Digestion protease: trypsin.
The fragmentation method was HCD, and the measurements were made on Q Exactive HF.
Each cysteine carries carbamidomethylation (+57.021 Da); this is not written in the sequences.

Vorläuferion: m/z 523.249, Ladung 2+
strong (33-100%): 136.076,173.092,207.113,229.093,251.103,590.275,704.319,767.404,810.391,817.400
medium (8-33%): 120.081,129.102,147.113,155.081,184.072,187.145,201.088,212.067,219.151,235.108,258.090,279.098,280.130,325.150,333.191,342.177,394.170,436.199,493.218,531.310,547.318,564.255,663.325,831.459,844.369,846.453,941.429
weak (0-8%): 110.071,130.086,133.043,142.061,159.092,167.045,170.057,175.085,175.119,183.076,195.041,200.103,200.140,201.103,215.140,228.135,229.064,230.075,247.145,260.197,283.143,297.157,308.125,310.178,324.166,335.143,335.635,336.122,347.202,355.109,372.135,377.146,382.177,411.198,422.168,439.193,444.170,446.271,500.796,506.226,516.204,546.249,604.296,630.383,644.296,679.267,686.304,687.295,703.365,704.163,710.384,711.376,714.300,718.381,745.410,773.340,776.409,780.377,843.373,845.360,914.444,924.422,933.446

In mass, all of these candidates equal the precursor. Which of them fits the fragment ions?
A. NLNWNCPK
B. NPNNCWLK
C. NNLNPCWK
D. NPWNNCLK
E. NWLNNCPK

The answer is C. In terms of matched b and y ions, the counts are 4 for A, 3 for B, 8 for C, 2 for D and 1 for E.

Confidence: secure, 99%
Ion assignments:
ion	m/z
y1-H2O	129.102
y1-NH3	130.086
imm(C(cam))	133.043
y1	147.113
imm(W)	159.092
b2-NH3	212.067
b2	229.093
b3-H2O	324.166
b3-NH3	325.150
y2	333.191
b3	342.177
NPC internal	372.135
b4-NH3	439.193
PCW internal	444.170
y3	493.218
y4	590.275
y5-NH3	687.295
y5	704.319
y6	817.400
Further peaks fit a co-eluting peptide: DYGYTVTAR (2+), giving y1 175.119, b2 279.098, b3 336.122, y3 347.202, y4 446.271, y5 547.318, y6 710.384, y7 767.404